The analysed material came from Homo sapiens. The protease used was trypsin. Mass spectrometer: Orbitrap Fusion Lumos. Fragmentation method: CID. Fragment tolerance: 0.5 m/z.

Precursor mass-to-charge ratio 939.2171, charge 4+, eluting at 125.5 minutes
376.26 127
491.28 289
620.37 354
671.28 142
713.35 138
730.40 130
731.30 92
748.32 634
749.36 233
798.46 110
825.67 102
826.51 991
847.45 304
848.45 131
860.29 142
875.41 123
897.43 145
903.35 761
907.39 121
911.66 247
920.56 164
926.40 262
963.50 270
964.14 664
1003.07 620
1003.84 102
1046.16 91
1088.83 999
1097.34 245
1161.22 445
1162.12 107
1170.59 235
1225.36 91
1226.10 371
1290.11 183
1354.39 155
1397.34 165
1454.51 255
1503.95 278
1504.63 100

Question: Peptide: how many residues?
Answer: Peptide length = 28 residues.

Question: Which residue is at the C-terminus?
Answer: The residue is lysine (K).

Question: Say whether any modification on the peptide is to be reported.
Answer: Yes, as follows: a TMT 6/10/11-plex tag on the N-terminus and a TMT 6/10/11-plex tag on K28.

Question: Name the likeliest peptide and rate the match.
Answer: [+229.1629]-DEALEQNIQALEENHQTQEQESLVQEDK[+229.1629]
Confidence in the match: firm, 99%

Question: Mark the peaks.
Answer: 964.14: y14++, 748.32: y4, 1161.22: b18++, 620.37: y3, 847.45: y5, 491.28: y2, 1503.95: b24++, 1454.51: b23++, 1097.34: b17++, 749.36: y4 isotope, 1290.11: b20++, 1354.39: b21++ or y21-H2O++, 897.43: b6-H2O, 671.28: b10++, 848.45: y5 isotope, 730.40: y4-H2O, 376.26: y1